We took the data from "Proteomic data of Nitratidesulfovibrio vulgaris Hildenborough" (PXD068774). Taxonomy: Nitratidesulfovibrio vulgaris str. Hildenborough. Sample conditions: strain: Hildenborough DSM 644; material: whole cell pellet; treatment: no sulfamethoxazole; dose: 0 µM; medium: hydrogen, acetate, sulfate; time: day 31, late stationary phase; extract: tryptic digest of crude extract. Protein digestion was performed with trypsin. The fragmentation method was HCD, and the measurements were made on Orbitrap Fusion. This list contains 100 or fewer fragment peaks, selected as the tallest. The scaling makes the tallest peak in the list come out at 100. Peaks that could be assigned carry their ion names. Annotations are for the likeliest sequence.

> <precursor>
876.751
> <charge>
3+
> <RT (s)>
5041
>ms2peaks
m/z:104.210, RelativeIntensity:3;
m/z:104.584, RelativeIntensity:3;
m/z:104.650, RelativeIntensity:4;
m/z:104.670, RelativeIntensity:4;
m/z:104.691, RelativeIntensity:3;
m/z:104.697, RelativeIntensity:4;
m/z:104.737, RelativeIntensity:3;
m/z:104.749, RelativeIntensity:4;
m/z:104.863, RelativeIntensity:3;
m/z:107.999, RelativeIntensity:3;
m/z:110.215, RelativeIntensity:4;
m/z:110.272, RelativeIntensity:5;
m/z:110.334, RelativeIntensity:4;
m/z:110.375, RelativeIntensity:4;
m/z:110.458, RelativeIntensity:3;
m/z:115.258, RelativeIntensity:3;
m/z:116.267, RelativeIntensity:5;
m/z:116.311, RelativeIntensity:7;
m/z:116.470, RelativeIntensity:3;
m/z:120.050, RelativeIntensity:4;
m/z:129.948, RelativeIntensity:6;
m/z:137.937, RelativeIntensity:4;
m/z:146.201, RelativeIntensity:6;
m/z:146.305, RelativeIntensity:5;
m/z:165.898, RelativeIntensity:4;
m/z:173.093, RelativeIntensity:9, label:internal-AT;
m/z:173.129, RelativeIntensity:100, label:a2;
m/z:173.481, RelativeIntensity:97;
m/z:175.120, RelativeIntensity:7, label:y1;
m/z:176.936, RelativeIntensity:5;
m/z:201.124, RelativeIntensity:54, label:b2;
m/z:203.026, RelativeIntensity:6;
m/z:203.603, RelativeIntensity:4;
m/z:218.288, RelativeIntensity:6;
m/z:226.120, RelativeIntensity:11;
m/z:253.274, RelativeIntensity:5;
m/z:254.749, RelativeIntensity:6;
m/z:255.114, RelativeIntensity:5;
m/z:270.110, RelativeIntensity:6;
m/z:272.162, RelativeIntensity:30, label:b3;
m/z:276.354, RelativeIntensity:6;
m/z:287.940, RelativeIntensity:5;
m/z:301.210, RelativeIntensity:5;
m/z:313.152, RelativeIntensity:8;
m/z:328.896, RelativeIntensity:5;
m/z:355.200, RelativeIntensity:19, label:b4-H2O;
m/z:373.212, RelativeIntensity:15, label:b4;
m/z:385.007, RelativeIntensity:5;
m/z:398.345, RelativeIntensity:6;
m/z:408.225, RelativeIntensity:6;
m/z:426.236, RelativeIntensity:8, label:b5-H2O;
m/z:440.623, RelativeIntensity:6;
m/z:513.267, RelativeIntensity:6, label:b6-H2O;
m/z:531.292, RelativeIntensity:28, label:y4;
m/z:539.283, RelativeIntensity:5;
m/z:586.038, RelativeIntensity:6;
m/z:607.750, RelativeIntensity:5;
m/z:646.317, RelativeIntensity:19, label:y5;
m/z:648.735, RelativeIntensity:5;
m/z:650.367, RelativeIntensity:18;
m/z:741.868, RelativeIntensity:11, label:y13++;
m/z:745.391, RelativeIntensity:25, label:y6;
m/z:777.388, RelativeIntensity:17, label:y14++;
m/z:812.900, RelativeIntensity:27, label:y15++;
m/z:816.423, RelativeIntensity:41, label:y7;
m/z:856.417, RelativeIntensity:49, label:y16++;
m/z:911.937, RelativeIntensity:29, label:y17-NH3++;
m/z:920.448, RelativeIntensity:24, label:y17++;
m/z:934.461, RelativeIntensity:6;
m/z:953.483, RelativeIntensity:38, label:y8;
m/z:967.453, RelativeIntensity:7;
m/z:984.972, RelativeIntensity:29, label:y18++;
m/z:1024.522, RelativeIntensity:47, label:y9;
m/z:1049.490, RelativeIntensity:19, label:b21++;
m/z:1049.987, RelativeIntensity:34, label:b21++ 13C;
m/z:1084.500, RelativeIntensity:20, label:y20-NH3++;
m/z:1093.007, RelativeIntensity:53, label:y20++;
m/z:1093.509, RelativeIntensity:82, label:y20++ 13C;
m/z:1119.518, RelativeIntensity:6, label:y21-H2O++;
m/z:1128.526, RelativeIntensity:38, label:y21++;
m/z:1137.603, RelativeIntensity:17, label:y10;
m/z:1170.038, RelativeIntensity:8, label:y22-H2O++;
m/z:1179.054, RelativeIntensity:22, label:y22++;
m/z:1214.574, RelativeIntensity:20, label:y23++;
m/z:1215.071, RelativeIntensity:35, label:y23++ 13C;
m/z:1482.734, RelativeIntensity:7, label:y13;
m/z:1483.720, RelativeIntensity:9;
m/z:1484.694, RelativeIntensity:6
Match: SIATASEEQSAASEEIAHAVDEINR (prob. 0.99)
Modified residues: none
Matched intensity: 73%
Cleavages seen: 18 of 24
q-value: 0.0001
Protein match: Methyl-accepting chemotaxis protein (DVU_1857, Q72AY3)
Measured neutral mass: 2627.231 Da